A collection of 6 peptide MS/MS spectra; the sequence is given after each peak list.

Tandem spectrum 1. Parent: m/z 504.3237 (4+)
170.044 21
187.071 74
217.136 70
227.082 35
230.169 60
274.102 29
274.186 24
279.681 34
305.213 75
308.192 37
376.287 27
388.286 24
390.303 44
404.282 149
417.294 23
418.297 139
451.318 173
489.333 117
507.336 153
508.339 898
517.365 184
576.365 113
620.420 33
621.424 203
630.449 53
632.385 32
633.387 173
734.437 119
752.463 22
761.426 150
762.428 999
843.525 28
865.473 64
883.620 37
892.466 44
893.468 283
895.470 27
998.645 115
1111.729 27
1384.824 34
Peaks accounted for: 451.318 is y_1 +K[TMTpro], 883.620 is y_2 +K[TMTpro], 998.645 is y_3 +D, 1111.729 is y_4 +I, 1384.824 is y_7 +SGE, 404.282 is b_1 +[TMTpro]-V, 517.365 is b_2 +I, 630.449 is b_3 +L, 376.287 is a_1, 305.213 is tag ion
Possible sequences:
1. [TMTpro]-VILSGEIDK[TMTpro]K[TMTpro] - near certain
Formula: C73[13C]21H163N15[15N]6O25
Share of listed intensity explained: 18%
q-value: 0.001
Neutral mass: 2013.266 Da

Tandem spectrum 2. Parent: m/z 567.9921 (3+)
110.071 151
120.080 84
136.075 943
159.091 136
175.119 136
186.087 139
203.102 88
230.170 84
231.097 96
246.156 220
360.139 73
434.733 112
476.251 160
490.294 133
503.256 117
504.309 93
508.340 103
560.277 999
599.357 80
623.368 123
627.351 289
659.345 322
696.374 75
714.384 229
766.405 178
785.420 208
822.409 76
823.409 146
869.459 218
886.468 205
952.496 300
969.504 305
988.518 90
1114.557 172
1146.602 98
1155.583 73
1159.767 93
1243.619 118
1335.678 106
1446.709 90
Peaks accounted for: 508.340 is y_2 +GK[TMTpro], 623.368 is y_3 +D, 504.309 is b_2 +[TMTpro]-AQ, 766.405 is b_4 +FD, 120.080 is imm F
Possible sequences:
1. [TMTpro]-AQFDLTVDGK[TMTpro] - very likely
Formula: C64[13C]14H126N14[15N]4O23
Share of listed intensity explained: 8%
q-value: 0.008
Neutral mass: 1700.954 Da

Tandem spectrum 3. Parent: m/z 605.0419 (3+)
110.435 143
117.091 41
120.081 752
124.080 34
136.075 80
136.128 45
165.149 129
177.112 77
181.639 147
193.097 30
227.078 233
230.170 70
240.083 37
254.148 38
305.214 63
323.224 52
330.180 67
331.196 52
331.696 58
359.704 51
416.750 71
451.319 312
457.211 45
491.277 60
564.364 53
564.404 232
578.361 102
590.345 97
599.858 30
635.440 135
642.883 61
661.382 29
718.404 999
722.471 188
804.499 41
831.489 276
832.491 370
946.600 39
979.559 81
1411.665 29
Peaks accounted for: 451.319 is y_1 +K[TMTpro], 564.404 is y_2 +L, 635.440 is y_3 +A, 722.471 is y_4 +S, 491.277 is b_2 +[TMTpro]-AD, 590.345 is b_3 +V, 661.382 is b_4 +A, 718.404 is b_5 +G, 831.489 is b_6 +I, 120.081 is imm F, 305.214 is tag ion
Possible sequences:
1. [TMTpro]-ADVAGIFLSALK[TMTpro] - near certain
Formula: C72[13C]14H143N15[15N]4O22
Share of listed intensity explained: 58%
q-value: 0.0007
Neutral mass: 1812.104 Da

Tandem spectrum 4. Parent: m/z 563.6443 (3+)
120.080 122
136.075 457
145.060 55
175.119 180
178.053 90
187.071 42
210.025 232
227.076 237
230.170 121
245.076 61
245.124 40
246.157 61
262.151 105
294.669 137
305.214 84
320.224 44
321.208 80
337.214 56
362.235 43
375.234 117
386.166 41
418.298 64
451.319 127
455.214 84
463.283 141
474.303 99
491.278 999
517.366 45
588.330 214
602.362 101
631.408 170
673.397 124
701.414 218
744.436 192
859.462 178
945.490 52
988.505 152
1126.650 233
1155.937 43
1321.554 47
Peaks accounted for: 175.119 is y_1 +R, 262.151 is y_2 +S, 375.234 is y_3 +I, 474.303 is y_4 +V, 602.362 is y_5 +Q, 673.397 is y_6 +A, 744.436 is y_7 +A, 859.462 is y_8 +D, 988.505 is y_9 +E, 362.235 is b_1 +[TMTpro]-G, 491.278 is b_2 +E, 588.330 is b_3 +P, 701.414 is b_4 +I, 945.490 is b_6 +ED, 245.124 is y_2-NH3, 463.283 is a_2, 187.071 is internal DA, 245.076 is internal ED, 386.166 is internal DAAQ, 455.214 is internal PIED, 305.214 is tag ion
Possible sequences:
1. [TMTpro]-GEPIEDAAQVISR - near certain
Formula: C66[13C]7H122N18[15N]2O25
Share of listed intensity explained: 57%
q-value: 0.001
Neutral mass: 1687.911 Da

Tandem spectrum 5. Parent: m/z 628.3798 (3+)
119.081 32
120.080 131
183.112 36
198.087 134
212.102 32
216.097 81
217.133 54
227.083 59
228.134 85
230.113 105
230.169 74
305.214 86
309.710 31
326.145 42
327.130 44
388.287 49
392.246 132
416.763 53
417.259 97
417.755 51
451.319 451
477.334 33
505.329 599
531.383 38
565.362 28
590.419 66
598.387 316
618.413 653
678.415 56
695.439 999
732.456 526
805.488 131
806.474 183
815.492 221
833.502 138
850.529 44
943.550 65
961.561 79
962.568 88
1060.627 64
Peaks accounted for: 451.319 is y_1 +K[TMTpro], 598.387 is y_2 +F, 695.439 is y_3 +P, 392.246 is b_1 +[TMTpro]-S, 505.329 is b_2 +L, 618.413 is b_3 +I, 732.456 is b_4 +N, 833.502 is b_5 +T, 961.561 is b_6 +Q, 1060.627 is b_7 +V, 678.415 is y_3-NH3, 805.488 is y_4-H2O, 806.474 is y_4-NH3, 815.492 is b_5-H2O, 943.550 is b_6-H2O, 477.334 is a_2, 590.419 is a_3, 198.087 is internal NT-H2O, 212.102 is internal TQ-H2O, 216.097 is internal NT, 228.134 is internal IN, 230.113 is internal TQ, 120.080 is imm F, 305.214 is tag ion, 962.568 is b_6 M+1
Possible sequences:
1. [TMTpro]-SLINTQVQPFK[TMTpro] - near certain
Formula: C74[13C]14H145N17[15N]4O23
Share of listed intensity explained: 88%
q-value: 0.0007
Neutral mass: 1882.118 Da

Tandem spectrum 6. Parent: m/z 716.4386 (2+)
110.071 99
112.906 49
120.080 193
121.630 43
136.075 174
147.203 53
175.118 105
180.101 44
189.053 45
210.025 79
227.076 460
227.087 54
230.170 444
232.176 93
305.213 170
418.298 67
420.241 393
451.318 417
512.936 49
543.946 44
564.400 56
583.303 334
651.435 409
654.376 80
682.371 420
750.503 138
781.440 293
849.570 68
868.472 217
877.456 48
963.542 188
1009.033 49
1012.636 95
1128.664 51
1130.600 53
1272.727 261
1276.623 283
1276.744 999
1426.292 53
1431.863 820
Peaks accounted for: 451.318 is y_1 +K[TMTpro], 564.400 is y_2 +I, 651.435 is y_3 +S, 750.503 is y_4 +V, 849.570 is y_5 +V, 1012.636 is y_6 +Y, 420.241 is b_1 +[TMTpro]-D, 583.303 is b_2 +Y, 682.371 is b_3 +V, 781.440 is b_4 +V, 868.472 is b_5 +S, 963.542 is b_6-H2O, 654.376 is a_3, 1431.863 is parent, 136.075 is imm Y, 305.213 is tag ion
Possible sequences:
1. [TMTpro]-DYVVSIK[TMTpro] - near certain
Formula: C54[13C]14H112N10[15N]4O18
Share of listed intensity explained: 53%
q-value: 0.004
Neutral mass: 1430.863 Da

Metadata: Proteolysis was carried out with trypsin. The instrument used was Orbitrap Exploris 480. Fragment m/z values are singly charged equivalents where a charge could be assigned, and as recorded otherwise.